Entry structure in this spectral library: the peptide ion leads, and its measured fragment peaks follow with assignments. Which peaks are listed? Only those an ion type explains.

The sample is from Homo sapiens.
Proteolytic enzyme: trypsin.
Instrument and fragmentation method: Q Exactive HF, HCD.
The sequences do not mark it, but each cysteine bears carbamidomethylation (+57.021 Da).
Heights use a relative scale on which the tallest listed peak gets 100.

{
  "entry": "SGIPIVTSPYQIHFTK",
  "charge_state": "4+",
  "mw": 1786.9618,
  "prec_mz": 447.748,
  "peaks": [[120.0812,10,"imm. F"],[129.1025,18,"y1-H2O"],[130.0865,14,"y1-NH3"],[136.0759,27,"imm. Y"],[145.0607,9,"b2"],[147.1129,24,"y1"],[157.0973,13,"internal SP-CO"],[161.0923,30,"internal TS-CO"],[183.1495,100,"internal IP-CO"],[185.0925,11,"internal SP"],[189.0873,15,"internal TS"],[211.1443,63,"internal IP"],[230.1502,12,"a3"],[233.1287,54,"internal PY-CO"],[248.1607,22,"y2"],[251.1505,9,"internal IH"],[257.1395,7,"internal HF-CO"],[258.1451,25,"b3"],[261.1238,21,"internal PY"],[285.1347,21,"internal HF"],[292.1295,9,"internal YQ"],[310.2122,16,"internal PIV"],[327.2030,18,"a4"],[337.1872,8,"b4-H2O"],[345.1865,11,"y8³⁺"],[355.1976,58,"b4"],[379.2089,9,"internal QIH"],[389.1819,26,"internal PYQ"],[395.2289,31,"y3"],[398.2173,7,"internal IHF"],[440.2873,20,"a5"],[468.2823,37,"b5"],[468.7510,11,"y7²⁺"],[502.2642,7,"internal PYQI"],[514.2792,10,"y4-H2O"],[517.2770,60,"y8²⁺"],[532.2878,37,"y4"],[560.7946,11,"y9²⁺"],[567.3516,7,"b6"],[639.3253,12,"internal PYQIH"],[645.3722,30,"y5"],[756.4087,18,"y6-NH3"],[773.4308,34,"y6"],[786.3909,10,"internal PYQIHF"],[936.4935,39,"y7"],[1033.5476,26,"y8"]]
}
Reliability: almost certain